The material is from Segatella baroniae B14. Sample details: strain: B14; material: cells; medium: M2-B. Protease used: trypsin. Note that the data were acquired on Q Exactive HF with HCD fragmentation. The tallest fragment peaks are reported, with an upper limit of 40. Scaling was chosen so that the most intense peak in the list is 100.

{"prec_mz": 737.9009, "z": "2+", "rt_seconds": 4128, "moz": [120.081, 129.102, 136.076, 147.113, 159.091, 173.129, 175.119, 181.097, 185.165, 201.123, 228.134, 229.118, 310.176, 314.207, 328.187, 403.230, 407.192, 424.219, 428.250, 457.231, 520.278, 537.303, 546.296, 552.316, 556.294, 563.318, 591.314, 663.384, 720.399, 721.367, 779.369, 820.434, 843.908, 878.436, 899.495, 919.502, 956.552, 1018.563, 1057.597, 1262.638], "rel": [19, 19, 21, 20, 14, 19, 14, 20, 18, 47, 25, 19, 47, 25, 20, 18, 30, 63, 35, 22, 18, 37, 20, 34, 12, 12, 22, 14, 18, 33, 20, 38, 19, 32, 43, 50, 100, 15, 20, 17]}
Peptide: VLDEVVVTAMGVSR
Certainty: very strong, 99%
Chemical formula: C63H111N17O21S; Calculated monoisotopic mass: 1473.7861 Da; Mass error: +0.8 ppm; Source protein: Putative membrane protein (PBR_2390, D8DUB4); Precursor neutral mass: 1473.787 Da; Order not shown by the fragments: V1-L2, T8-S13
Fragment matches:
y9	919.502
b3-H2O	310.176
y8	820.434
y7	721.367
b4	457.231
b3	328.187
a2	185.165
y12	1262.638
y10	1018.563
y1	175.119
b5	556.294